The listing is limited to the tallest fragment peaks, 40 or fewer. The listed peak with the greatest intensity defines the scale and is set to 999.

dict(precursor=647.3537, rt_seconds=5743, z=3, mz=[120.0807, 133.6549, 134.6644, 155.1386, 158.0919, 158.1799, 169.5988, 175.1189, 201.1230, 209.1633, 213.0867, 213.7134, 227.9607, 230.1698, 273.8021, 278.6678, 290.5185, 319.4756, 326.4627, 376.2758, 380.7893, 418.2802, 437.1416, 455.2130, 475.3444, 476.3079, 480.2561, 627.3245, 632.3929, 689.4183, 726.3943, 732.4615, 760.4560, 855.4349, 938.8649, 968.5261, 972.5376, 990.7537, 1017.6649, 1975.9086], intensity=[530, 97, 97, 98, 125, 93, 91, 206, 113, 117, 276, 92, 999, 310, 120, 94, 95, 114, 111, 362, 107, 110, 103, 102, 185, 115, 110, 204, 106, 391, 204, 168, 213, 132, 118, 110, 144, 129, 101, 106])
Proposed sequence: [+229.1629]-VFVGGAPDLEVFTGFR
Assignment confidence: 99%
Modified residues: a TMT 6/10/11-plex tag on the N-terminus; Molecular formula: C89[13C]4H139N20[15N]O24; Calculated mass: 1939.0406 Da; Precursor mass error: -0.7 ppm; Explained intensity: 45%; Peptide ends: one end was not made by the enzyme; Residues the ladder does not order: V1-F2, V3-G4, P7-D8, T13-F15
Annotation: imm F (120.08), y1-NH3 (158.09), y1 (175.12), whole tag (230.17), internal PDLE (455.21), b2 (476.31), y4 (480.26), y5 (627.32), b4 (632.39), b5 (689.42), y6 (726.39), a6 (732.46), b6 (760.46), y7 (855.43), y8 (968.53), b8 (972.54)

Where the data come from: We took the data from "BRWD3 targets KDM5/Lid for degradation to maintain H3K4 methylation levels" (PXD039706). The material is from Drosophila melanogaster. The sample: material: embryos; time: 18-24 h after egg laying; extract: anti-HA immunoprecipitation; mixed conditions: BRWD3-HA IP and Oregon-R control IP, 3 replicates each. Digestion was done with trypsin. Data were collected with HCD fragmentation on Orbitrap Fusion.